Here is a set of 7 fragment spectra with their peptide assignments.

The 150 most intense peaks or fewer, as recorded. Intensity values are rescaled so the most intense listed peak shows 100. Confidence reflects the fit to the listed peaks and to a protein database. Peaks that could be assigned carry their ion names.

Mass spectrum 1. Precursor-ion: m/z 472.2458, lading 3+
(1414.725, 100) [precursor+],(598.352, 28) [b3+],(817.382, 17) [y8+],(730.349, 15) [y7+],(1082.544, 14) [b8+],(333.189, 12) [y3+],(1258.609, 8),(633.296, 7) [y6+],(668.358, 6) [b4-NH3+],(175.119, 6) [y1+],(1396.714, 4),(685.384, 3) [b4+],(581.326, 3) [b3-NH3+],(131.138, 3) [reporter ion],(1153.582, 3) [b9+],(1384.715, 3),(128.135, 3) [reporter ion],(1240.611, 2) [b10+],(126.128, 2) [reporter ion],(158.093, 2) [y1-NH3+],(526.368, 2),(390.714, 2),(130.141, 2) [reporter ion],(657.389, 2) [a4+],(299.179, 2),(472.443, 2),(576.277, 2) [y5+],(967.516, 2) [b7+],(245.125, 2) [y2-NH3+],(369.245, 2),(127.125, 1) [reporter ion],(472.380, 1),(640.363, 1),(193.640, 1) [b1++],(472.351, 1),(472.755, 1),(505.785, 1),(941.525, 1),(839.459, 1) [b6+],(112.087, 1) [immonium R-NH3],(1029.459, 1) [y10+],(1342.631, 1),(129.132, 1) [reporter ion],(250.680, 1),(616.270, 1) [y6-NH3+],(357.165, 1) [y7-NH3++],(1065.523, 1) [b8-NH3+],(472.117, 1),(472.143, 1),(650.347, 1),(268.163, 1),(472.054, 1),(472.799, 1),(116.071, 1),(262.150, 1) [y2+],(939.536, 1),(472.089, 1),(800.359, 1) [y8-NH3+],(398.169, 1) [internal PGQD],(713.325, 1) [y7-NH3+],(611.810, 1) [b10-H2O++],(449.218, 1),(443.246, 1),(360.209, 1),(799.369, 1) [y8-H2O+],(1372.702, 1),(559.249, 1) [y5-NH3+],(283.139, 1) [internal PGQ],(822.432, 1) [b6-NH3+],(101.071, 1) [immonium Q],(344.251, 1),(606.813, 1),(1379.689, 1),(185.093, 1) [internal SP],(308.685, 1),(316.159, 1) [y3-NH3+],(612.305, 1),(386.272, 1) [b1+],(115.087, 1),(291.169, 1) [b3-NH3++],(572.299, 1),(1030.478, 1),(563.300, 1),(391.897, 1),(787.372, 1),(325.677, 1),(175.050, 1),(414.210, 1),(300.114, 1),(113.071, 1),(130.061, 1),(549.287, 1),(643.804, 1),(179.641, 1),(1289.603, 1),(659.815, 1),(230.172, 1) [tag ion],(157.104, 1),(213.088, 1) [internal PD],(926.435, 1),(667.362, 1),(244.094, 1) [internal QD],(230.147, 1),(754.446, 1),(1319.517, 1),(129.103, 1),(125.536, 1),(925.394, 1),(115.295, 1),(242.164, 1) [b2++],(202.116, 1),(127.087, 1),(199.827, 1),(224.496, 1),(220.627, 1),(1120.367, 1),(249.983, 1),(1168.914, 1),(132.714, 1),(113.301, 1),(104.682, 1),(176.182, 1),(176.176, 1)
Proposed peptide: (tmt)-RPDSPGQDASR 0.99
Modified residues: a TMT 6/10/11-plex tag on the N-terminus; Backbone bonds with an ion: 10 of 10; From protein: APC membrane recruitment protein 2 (Amer2, Q8CCJ4); Protein positions: 241-251; Species: Mus musculus

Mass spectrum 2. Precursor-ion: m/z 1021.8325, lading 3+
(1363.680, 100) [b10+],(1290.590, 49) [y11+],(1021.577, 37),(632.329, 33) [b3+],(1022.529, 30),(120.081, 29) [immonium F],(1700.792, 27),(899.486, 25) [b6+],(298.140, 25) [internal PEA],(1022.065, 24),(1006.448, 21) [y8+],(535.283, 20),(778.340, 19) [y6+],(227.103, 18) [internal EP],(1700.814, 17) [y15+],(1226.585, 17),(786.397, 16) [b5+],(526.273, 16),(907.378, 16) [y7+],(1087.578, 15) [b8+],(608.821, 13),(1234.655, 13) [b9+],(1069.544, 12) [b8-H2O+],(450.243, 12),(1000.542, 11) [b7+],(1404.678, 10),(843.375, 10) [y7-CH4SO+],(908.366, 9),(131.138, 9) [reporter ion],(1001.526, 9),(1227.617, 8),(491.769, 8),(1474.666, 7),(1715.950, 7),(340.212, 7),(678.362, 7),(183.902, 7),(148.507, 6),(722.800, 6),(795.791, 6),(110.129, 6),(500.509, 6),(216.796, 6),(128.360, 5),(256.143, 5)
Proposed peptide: (tmt)-IC(pam)DPGLTSFEPEALGNLVEGM(ox)DFHR 0.90
Modified residues: a TMT 6/10/11-plex tag on the N-terminus, propionamide on C2 and oxidation on M21; Backbone bonds with an ion: 11 of 24; From protein: Calcium/calmodulin-dependent protein kinase type II subunit beta (Camk2b, P28652); Protein positions: 436-460; Species: Mus musculus

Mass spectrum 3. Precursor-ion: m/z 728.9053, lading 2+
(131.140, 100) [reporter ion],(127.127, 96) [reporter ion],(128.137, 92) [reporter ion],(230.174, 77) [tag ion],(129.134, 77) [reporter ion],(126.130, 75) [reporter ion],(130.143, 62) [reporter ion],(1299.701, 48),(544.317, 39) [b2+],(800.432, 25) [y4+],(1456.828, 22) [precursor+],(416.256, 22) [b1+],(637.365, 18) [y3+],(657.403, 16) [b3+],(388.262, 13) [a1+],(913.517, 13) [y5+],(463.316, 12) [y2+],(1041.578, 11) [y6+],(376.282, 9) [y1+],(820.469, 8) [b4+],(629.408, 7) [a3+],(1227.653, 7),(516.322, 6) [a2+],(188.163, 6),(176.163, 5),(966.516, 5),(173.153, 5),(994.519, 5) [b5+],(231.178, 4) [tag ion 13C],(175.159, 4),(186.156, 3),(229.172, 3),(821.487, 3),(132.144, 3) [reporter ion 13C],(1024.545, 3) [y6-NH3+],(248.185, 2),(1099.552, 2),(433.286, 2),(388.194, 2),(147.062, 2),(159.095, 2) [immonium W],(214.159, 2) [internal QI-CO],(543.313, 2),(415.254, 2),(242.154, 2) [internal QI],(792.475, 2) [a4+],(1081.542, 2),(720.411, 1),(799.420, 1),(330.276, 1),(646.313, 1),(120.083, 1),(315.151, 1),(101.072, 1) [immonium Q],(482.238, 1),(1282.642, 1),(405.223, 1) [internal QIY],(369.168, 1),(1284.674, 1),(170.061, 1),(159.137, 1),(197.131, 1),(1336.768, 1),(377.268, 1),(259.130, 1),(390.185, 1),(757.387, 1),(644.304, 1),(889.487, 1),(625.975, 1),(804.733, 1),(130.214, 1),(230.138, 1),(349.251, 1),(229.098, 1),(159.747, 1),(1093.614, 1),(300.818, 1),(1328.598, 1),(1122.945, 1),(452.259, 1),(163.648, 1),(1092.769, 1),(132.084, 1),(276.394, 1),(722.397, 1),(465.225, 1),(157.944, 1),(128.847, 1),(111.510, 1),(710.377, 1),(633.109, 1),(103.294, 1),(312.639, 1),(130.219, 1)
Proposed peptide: (tmt)-WQIYC(pam)SK(tmt) 0.99
Modified residues: a TMT 6/10/11-plex tag on the N-terminus, propionamide on C5 and a TMT 6/10/11-plex tag on K7; Backbone bonds with an ion: 6 of 6

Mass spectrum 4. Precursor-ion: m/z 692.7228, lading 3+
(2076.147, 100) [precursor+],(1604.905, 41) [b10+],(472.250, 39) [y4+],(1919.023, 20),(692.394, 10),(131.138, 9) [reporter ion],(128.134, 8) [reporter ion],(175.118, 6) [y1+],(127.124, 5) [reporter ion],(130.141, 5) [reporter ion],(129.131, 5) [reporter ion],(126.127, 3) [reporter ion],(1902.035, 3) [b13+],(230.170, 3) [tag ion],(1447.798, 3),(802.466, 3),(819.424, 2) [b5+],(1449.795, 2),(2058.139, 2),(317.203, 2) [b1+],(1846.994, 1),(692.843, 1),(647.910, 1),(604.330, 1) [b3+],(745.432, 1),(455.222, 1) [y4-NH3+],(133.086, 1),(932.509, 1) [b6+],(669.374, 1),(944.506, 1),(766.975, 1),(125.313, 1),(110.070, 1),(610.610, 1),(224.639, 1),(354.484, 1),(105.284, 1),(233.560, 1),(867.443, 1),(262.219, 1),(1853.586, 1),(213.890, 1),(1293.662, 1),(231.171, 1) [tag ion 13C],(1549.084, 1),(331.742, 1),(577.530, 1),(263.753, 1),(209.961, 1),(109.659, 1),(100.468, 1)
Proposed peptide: (tmt)-SLC(pam)SQLLSK(tmt)DPAER 0.90
Modified residues: a TMT 6/10/11-plex tag on the N-terminus, propionamide on C3 and a TMT 6/10/11-plex tag on K9; Backbone bonds with an ion: 6 of 13; From protein: G protein-coupled receptor kinase 6 (Grk6, O70293); Protein positions: 418-431; Species: Mus musculus

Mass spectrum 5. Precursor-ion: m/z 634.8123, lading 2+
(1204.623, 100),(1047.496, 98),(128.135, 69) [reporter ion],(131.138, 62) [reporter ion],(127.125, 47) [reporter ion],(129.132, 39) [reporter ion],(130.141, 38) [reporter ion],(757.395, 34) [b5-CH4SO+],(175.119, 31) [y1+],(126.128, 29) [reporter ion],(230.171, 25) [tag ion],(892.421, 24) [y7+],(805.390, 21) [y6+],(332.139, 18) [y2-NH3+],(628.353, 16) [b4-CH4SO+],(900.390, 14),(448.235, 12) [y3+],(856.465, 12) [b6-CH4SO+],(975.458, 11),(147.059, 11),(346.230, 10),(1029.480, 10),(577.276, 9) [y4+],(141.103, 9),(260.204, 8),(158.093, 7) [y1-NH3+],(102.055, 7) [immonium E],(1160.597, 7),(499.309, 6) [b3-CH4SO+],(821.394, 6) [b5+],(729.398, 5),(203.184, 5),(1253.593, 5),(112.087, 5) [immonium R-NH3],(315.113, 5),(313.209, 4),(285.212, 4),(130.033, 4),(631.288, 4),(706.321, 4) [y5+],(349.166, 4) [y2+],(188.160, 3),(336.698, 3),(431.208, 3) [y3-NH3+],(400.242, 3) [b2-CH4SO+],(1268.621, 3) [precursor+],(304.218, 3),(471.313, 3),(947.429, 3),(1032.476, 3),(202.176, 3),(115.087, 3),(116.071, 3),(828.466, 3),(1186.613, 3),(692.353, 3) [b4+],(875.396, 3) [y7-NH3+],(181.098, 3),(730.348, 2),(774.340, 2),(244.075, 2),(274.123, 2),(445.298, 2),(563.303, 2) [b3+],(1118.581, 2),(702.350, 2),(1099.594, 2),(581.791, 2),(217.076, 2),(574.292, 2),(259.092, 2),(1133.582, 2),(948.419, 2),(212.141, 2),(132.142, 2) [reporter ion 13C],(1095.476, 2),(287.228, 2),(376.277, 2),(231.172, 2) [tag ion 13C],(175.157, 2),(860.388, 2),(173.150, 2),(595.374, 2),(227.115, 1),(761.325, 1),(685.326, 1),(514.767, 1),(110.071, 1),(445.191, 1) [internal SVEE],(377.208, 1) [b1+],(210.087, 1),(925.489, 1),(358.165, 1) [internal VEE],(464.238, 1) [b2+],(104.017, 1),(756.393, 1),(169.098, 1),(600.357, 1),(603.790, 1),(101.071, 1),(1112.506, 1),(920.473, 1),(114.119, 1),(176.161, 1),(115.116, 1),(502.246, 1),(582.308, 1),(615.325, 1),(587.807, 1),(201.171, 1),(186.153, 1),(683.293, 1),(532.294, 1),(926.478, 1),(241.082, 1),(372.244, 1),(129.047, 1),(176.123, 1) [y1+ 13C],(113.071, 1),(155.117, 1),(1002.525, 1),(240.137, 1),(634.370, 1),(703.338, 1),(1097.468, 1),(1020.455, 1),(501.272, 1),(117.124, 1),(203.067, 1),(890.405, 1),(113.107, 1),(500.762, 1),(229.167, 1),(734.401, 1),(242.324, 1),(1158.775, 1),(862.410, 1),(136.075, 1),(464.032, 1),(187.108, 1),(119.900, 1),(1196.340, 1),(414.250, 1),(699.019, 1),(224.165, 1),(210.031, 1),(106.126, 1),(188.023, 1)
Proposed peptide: (tmt)-M(ox)SVEEVC(pam)R 0.99
Modified residues: a TMT 6/10/11-plex tag on the N-terminus, oxidation on M1 and propionamide on C7; Backbone bonds with an ion: 7 of 7; From protein: Sodium/potassium-transporting ATPase subunit alpha-3 (Atp1a3, Q6PIC6); Protein positions: 36-43; Species: Mus musculus

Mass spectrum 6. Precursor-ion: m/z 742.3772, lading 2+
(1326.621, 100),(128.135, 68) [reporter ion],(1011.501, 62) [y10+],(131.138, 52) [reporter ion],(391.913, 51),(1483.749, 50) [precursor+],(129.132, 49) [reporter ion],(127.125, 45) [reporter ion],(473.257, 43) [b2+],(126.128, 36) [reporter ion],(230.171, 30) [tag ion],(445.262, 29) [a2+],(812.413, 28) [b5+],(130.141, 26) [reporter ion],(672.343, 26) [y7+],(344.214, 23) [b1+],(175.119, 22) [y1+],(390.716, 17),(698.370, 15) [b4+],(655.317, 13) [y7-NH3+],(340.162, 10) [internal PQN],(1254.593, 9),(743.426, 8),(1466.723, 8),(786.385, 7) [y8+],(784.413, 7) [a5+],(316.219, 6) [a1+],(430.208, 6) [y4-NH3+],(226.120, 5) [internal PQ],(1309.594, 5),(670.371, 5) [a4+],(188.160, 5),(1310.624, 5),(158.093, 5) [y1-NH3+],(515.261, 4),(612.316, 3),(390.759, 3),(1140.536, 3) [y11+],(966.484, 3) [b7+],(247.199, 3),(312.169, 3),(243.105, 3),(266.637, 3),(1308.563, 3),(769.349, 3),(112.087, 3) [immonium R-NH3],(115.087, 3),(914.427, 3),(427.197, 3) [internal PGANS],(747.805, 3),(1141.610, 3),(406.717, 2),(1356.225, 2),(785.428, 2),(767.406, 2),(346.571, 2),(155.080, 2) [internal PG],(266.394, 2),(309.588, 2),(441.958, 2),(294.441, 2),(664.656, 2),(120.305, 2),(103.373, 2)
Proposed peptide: (tmt)-NEPQNPGANSAR 0.99
Modified residues: a TMT 6/10/11-plex tag on the N-terminus; Backbone bonds with an ion: 6 of 11; From protein: Ras-related protein Rab-5A (Rab5a, Q9CQD1); Protein positions: 184-195; Species: Mus musculus

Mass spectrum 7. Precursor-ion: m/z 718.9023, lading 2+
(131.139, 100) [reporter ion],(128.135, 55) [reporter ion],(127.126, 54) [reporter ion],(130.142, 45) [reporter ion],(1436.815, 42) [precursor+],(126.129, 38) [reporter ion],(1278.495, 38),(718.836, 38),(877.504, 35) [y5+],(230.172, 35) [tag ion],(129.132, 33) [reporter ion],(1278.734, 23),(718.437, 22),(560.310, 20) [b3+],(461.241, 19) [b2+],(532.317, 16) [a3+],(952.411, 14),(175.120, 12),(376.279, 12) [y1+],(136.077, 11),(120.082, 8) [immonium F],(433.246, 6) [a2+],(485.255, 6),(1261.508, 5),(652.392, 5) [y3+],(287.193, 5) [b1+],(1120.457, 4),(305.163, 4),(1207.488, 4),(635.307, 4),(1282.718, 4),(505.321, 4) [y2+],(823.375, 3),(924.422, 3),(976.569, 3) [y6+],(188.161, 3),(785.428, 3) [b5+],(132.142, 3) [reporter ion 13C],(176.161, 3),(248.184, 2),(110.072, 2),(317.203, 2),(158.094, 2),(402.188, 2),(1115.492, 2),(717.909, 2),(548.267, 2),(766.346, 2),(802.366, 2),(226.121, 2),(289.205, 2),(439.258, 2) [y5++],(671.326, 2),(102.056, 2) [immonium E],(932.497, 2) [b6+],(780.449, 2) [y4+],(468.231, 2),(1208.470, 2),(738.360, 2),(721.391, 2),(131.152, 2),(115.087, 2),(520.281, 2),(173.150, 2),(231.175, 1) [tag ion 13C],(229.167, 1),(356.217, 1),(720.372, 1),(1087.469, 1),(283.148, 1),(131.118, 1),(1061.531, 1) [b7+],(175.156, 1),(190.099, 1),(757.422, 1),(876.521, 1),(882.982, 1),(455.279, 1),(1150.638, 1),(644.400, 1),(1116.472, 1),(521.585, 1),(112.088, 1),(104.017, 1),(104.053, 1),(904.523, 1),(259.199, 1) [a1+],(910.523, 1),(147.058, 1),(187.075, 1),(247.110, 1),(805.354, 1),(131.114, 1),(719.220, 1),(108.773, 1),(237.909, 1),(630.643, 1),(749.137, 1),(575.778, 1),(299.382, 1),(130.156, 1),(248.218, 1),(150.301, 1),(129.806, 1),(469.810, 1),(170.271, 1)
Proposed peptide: (tmt)-GC(pam)VPQFEK(tmt) 0.99
Modified residues: a TMT 6/10/11-plex tag on the N-terminus, propionamide on C2 and a TMT 6/10/11-plex tag on K8; Backbone bonds with an ion: 7 of 7; From protein: Tetraspanin-5 (Tspan5, P62080); Protein positions: 220-227; Species: Mus musculus

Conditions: The biological material was derived from Mus musculus. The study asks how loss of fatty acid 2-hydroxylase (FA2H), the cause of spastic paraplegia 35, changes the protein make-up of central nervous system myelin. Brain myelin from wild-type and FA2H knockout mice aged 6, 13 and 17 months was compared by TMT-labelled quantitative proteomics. Cleaved with trypsin. Instrument of acquisition: LTQ Orbitrap Velos. The software merged each recognised isotope cluster into one peak at charge 1.